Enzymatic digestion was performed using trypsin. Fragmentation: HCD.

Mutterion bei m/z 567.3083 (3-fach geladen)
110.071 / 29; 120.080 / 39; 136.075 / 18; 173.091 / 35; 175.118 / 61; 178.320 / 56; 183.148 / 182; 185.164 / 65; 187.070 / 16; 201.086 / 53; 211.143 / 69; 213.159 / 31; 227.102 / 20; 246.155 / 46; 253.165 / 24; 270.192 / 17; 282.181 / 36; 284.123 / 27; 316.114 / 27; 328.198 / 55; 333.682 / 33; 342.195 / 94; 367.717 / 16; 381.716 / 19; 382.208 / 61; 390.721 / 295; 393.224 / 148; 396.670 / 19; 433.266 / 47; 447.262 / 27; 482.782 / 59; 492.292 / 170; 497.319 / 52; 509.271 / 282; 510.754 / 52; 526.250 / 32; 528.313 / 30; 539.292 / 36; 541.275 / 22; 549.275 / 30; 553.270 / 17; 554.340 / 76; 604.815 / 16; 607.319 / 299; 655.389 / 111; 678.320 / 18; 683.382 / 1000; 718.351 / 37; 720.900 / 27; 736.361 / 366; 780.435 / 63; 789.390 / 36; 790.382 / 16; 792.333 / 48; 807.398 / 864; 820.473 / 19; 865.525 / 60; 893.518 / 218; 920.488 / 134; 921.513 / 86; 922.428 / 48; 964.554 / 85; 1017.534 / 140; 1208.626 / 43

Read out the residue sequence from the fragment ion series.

Precursor neutral mass is 1698.903 Da (m/z 567.3083, charge state 3+).

Stepping through the y ions from the C-terminus, beginning from water plus a proton (19.018):
y1 175.118: +156.100 = R
y2 246.155: +71.037 = A
y3 393.224: +147.069 = F
y4 492.292: +99.068 = V
y5 607.319: +115.027 = D
y6 736.361: +129.042 = E
y7 807.398: +71.037 = A
y8 920.488: +113.090 = L/I
y9 1017.534: +97.046 = P
Beyond the last y ion, up to the whole peptide (MH+): 682.38 = an unassigned stretch

Reading the b ions from the N-terminus, with a proton (1.007) as the start:
b2 270.192: +269.185 = a gap that may be L/I + R (this step gives no order)
b4 497.319: +227.127 = a gap that may be A + R, or L/I + N, or Q + V (this step gives no order)
b5 554.340: +57.021 = G
b6 683.382: +129.042 = E
b7 780.435: +97.053 = P
b8 893.518: +113.083 = L/I
b9 964.554: +71.036 = A
b11 1208.626: +244.072 = a gap that may be D + E, or M(+15.99) + P (this step gives no order)

So far the sequence reads (269.185 Da)(227.127 Da)GEPLAEDVFAR, with masses in place of the unread parts. Each L may be isoleucine.

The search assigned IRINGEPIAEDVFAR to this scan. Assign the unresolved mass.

IR weighs 269.185, for the gap of 269.185.
IN weighs 227.127, for the gap of 227.127.
The peptide's calculated mass is 1698.905 Da.

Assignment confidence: 0.99
Matched peaks: {"immonium F": 120.08, "internal AE-CO": 173.09, "y1+": 175.12, "internal PI-CO": 183.15, "internal GE": 187.07, "internal AE": 201.09, "internal PI": 211.14, "internal EP": 227.10, "y2+": 246.16, "b2-NH3+": 253.17, "b2+": 270.19, "internal PIA": 282.18, "internal GEP": 284.12, "internal AED": 316.11, "b6-NH3++": 333.68, "b6++": 342.20, "b7-H2O++": 381.72, "b7-NH3++": 382.21, "b7++": 390.72, "y3+": 393.22, "b8++": 447.26, "b9++": 482.78, "y4+": 492.29, "b4+": 497.32, "y9++": 509.27, "internal PIAED": 526.25, "b5+": 554.34, "b11++": 604.82, "y5+": 607.32, "a6+": 655.39, "b6+": 683.38, "y6-H2O+": 718.35, "y6+": 736.36, "b7+": 780.44, "y7-H2O+": 789.39, "y7+": 807.40, "a8+": 865.53, "b8+": 893.52, "y8+": 920.49, "b9+": 964.55, "y9+": 1017.53, "b11+": 1208.63}